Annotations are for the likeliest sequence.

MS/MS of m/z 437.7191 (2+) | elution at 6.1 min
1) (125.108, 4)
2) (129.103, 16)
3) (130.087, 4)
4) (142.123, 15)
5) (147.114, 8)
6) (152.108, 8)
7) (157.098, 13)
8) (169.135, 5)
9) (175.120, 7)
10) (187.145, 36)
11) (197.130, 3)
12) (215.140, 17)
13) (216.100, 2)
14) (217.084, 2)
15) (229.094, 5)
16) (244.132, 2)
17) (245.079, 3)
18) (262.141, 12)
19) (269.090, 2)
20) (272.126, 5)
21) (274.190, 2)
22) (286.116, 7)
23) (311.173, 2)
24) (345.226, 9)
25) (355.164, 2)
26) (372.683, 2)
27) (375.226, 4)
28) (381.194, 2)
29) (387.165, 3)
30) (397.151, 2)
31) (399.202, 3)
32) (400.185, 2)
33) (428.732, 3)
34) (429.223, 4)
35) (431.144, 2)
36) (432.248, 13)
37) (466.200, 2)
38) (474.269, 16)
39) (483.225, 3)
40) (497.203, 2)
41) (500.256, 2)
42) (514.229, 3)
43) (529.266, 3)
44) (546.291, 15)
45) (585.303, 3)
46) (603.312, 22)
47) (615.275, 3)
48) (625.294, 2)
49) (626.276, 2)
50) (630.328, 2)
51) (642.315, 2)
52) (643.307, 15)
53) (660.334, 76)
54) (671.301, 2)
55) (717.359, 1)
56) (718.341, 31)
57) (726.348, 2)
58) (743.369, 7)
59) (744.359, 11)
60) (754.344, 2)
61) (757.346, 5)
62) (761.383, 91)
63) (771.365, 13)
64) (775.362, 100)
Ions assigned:
175.120 → y1+ +R
274.190 → y2+ +V
345.226 → y3+ +A
474.269 → y4+ +E
603.312 → y5+ +E
718.341 → y6+ +D
775.362 → y7+ +G
157.098 → b2+ +VG
272.126 → b3+ +D
585.303 → y5-H2O+
757.346 → y7-H2O+
129.103 → a2+
244.132 → a3+
431.144 → GDEE internal
Leading candidate: VGDEEAVR [almost certain, 99%]
Chemical formula: C35H59N11O15 | Calculated monoisotopic mass: 873.4192 Da | Error: +5.1 ppm | Share of listed intensity explained: 35% | Backbone bonds with an ion: 7 of 7 | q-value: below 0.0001 | Residues whose order the peaks leave open: none

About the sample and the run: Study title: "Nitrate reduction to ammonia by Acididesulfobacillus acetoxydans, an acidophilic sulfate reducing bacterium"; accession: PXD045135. Sample source (organism): Acididesulfobacillus acetoxydans. Experimental condition: strain: DSM 29876; material: cells; medium: anoxic basal medium with glycerol and yeast extract; time: mid-exponential phase; treatment: nitrate as electron acceptor (20 mM nitrate). Proteolysis: trypsin. Tandem mass spectra were obtained on Orbitrap Exploris 480 by means of HCD fragmentation.